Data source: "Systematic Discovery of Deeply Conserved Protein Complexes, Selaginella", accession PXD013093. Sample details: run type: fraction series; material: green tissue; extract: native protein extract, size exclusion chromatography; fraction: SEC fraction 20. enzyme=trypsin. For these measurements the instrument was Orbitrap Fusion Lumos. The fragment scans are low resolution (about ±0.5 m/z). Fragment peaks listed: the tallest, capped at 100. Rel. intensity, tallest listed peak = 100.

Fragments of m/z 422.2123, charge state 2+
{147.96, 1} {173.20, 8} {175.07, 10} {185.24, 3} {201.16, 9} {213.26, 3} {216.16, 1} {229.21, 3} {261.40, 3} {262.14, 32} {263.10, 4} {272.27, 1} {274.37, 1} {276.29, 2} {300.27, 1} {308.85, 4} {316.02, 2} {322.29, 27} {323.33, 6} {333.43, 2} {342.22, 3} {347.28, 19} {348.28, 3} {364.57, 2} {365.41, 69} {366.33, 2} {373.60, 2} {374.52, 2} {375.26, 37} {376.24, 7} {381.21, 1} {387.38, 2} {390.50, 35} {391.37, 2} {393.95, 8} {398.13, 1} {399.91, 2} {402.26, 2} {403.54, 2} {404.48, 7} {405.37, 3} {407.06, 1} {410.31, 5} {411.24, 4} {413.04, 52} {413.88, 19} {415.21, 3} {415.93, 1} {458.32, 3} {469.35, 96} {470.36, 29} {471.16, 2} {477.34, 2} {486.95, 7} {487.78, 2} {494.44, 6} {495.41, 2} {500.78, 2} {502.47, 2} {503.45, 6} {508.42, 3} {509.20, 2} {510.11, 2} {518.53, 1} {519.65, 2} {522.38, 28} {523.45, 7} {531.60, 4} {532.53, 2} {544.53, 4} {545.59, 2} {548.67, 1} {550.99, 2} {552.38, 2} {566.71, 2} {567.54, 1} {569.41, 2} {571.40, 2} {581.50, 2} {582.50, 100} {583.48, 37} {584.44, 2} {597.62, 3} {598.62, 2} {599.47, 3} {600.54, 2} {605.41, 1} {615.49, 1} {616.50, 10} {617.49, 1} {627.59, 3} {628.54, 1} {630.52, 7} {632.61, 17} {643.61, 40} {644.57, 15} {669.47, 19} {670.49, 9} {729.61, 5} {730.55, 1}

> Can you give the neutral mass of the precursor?
842.410 Da [(m/z − 1.00728) × 2].

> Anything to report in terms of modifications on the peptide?
Yes, the peptide is modified: oxidation on M3.

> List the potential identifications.
GGM(ox)IFFR
Confidence: 0.98

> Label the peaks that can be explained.
y1 +R (175.07); y2 +F (322.29); y3 +F (469.35); y4 +I (582.50); y5++ +M(ox) (365.41); y6++ +G (393.95); b3 +GGM(ox) (262.14); b4 +I (375.26); b5 +F (522.38); b6 +F (669.47); a4 (347.28); prec-H2O++ (413.04); b4 13C (376.24); y3 13C (470.36); b5 13C (523.45); y4 13C (583.48); b6 13C (670.49)

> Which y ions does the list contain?
y1, y2, y3, y4, y5 and y6.